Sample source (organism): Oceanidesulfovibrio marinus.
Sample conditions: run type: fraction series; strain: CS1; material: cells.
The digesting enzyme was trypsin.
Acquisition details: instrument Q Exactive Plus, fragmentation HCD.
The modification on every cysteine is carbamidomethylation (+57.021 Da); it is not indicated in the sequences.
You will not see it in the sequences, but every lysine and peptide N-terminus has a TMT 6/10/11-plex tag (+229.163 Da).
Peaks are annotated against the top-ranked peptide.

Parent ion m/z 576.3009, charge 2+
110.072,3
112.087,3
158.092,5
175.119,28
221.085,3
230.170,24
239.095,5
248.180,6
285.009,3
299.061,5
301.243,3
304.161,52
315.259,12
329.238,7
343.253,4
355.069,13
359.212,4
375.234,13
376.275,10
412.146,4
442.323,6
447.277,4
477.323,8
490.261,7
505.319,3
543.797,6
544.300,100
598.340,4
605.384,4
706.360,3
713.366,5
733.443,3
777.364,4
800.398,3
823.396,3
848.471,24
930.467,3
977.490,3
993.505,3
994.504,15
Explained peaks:
112.087	immonium R-NH3
158.092	y1-NH3
175.119	y1
230.170	tag ion
315.259	a1
343.253	b1
375.234	y3
490.261	y4
544.300	p-CH4SO++
598.340	b4-CH4SO
713.366	b5-CH4SO
777.364	b5
800.398	b6-CH4SO
Possible identities:
  IM[Oxidation]GDDSIR (secure)
Modifications: oxidation on M2
Chemical formula: C44[13C]4H83N12[15N]O17S
Intensity explained: 51%
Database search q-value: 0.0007
Protein's organism: Oceanidesulfovibrio marinus